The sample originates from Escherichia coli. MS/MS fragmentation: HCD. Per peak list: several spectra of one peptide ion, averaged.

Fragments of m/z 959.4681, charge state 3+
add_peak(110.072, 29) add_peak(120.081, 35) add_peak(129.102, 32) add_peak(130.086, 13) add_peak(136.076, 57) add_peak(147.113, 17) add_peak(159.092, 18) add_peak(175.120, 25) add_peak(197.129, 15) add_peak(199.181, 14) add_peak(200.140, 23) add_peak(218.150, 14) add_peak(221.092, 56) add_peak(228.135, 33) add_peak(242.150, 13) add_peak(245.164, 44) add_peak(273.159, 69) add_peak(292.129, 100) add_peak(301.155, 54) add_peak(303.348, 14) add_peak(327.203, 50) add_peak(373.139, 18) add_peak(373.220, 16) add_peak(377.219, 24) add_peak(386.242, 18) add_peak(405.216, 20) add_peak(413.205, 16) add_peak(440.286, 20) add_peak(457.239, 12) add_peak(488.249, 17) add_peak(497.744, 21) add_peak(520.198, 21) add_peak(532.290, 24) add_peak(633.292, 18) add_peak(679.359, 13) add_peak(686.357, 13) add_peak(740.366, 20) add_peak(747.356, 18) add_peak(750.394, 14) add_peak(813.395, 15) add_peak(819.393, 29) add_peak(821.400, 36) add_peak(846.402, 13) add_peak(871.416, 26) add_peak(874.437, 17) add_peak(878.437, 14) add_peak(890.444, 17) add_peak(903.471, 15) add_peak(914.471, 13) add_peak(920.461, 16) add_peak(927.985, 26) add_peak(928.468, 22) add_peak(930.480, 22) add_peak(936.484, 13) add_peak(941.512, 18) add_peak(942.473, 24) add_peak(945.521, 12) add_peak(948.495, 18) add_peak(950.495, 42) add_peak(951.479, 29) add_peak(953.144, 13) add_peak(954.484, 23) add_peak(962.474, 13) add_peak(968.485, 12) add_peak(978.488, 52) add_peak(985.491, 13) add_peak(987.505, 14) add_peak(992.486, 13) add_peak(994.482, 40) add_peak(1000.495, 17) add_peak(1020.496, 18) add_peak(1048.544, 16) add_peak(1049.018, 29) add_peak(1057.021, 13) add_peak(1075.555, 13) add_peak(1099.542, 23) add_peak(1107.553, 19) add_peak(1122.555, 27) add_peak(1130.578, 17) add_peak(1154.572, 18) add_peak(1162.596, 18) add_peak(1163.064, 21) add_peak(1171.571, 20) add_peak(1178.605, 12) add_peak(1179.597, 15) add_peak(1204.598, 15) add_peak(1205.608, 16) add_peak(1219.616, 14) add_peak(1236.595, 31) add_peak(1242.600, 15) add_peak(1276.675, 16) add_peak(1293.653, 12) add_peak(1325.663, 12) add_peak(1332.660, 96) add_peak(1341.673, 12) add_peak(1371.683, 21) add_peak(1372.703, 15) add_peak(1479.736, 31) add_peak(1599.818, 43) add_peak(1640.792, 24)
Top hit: YGALMQTISGVHYNFSLPM[+15.9949]AFWQAK (85%); alternatively YGALM[+15.9949]QTISGVHYNFSLPMAFWQAK (15%)
PTMs: oxidation on M19 | Formula: C134H194N32O35S2 | Calculated mass: 2875.3826 Da | Explained intensity: 30% | Bonds covered: 12 of 24 | Protein: Glutamate--cysteine ligase (gshA, P0A6W9) | Residues: 139-163 | Order not fixed by the main ion series: Y1-G2, M5-I8, S9-N14, F15-S16, P18-M19, W22-Q23
Ions assigned (first sequence): 110.072 (imm. H), 120.081 (imm. F), 129.102 (y1-H2O), 130.086 (y1-NH3), 136.076 (imm. Y), 147.113 (y1), 159.092 (imm. W), 200.140 (y2-H2O), 218.150 (y2), 221.092 (b2), 242.150 (GAL internal), 292.129 (b3), 377.219 (a4), 405.216 (b4), 497.744 (y8^2), 532.290 (y4), 679.359 (y5), 747.356 (b7-H2O), 750.394 (y6), 878.437 (b8), 930.480 (y8-CH4SO), 994.482 (y8), 1107.553 (y9), 1204.598 (y21-CH4SO^2), 1236.595 (y21^2), 1341.673 (y11)